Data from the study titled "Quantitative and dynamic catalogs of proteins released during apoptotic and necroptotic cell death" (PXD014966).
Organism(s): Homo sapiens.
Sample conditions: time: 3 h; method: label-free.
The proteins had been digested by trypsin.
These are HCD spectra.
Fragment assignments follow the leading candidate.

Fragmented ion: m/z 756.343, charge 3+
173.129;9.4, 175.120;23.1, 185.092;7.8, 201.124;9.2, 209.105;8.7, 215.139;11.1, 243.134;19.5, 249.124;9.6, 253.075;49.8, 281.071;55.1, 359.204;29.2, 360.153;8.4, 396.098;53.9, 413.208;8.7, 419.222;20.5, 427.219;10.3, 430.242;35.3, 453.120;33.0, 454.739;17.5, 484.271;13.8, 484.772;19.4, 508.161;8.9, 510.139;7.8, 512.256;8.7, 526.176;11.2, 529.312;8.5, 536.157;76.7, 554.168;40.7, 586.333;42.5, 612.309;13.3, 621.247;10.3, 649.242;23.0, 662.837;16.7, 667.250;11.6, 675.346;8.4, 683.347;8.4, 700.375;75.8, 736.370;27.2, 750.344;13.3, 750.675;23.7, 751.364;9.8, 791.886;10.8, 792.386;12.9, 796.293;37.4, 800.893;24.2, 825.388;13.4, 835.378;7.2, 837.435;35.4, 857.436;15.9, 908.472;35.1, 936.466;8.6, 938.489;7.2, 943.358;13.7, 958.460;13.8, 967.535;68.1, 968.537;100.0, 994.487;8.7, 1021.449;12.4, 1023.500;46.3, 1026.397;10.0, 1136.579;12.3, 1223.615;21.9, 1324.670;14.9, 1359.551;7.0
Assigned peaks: 175.12: y1 | 359.20: y3 | 430.24: y4 | 529.31: y5 | 586.33: y6 | 700.38: y7 | 837.44: y8 | 419.22: y8^2 | 908.47: y9 | 454.74: y9^2 | 1023.50: y10 | 512.26: y10^2 | 1136.58: y11 | 1223.62: y12 | 612.31: y12^2 | 1324.67: y13 | 662.84: y13^2 | 736.37: y14^2 | 800.89: y15^2 | 857.44: y16^2 | 936.47: y18^2 | 281.07: b2 | 396.10: b3 | 453.12: b4 | 554.17: b5 | 667.25: b6 | 796.29: b7 | 943.36: b8 | 1359.55: b12 | 683.35: y7-NH3 | 791.89: y15-H2O^2 | 792.39: y15-NH3^2 | 536.16: b5-H2O | 649.24: b6-H2O | 1026.40: b9-H2O | 253.08: a2 | 526.18: a5 | 750.34: prec-H2O^3 | 750.68: prec-NH3^3 | 173.13: int(SI-CO) | 185.09: int(PS) | 201.12: int(SI) | 209.11: int(AH) | 215.14: int(TI) | 243.13: int(IE) | 249.12: int(FT)
Best hit: C(+39.99)HDGTIEFTSIDAHNGVAPSR (more likely than not)